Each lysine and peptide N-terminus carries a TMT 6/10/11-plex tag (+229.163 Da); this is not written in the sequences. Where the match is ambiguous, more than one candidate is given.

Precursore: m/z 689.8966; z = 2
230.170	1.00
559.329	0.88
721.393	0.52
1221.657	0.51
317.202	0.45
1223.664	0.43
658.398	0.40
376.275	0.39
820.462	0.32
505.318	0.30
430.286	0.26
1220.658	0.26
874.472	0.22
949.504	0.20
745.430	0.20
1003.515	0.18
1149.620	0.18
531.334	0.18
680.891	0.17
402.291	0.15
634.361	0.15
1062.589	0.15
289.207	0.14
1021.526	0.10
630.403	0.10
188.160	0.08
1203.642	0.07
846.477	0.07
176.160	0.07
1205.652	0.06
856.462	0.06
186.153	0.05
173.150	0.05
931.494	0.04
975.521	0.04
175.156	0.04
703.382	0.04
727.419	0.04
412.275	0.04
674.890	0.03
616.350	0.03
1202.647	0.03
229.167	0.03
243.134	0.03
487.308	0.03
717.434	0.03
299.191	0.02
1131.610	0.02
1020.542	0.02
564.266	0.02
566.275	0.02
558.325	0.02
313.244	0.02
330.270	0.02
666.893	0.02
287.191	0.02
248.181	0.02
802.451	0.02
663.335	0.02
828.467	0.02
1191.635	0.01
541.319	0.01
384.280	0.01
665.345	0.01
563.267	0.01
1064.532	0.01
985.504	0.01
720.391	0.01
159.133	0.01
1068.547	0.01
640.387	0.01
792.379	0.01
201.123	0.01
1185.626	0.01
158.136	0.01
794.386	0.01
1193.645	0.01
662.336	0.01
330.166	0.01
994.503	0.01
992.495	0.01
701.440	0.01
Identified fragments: y1 = 376.28 | y2 = 505.32 | y3 = 634.36 | y4 = 721.39 | y5 = 820.46 | y6 = 949.50 | y7 = 1062.59 | b1 = 317.20 | b2 = 430.29 | b3 = 559.33 | b4 = 658.40 | b5 = 745.43 | b6 = 874.47 | b7 = 1003.52 | y2-H2O = 487.31 | y3-H2O = 616.35 | y4-H2O = 703.38 | y5-H2O = 802.45 | y6-H2O = 931.49 | b2-H2O = 412.28 | b3-H2O = 541.32 | b4-H2O = 640.39 | b5-H2O = 727.42 | b6-H2O = 856.46 | b7-H2O = 985.50 | a1 = 289.21 | a2 = 402.29 | a3 = 531.33 | a4 = 630.40 | a5 = 717.43 | a6 = 846.48 | a7 = 975.52 | precursor-H2O++ = 680.89 | LE internal = 243.13 | whole tag = 230.17
Peptide matches:
- SLEVSEEK | very strong
Modifications: only the fixed ones; Formula: C54[13C]8H105N11[15N]2O21; Calculated monoisotopic mass: 1377.7757 Da; Share of listed intensity explained: 74%; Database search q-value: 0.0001

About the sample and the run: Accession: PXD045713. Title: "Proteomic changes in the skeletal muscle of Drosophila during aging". Material from Drosophila melanogaster was analysed. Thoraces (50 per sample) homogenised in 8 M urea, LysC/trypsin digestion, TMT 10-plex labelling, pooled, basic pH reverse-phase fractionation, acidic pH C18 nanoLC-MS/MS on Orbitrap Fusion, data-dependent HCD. Experimental condition: run type: fraction series; strain: w1118; material: thorax (skeletal muscle), male; mixed conditions: age 1 week and 8 weeks; fraction: 6. Digestion enzyme: trypsin. MS2 spectra: HCD, acquired on Orbitrap Fusion.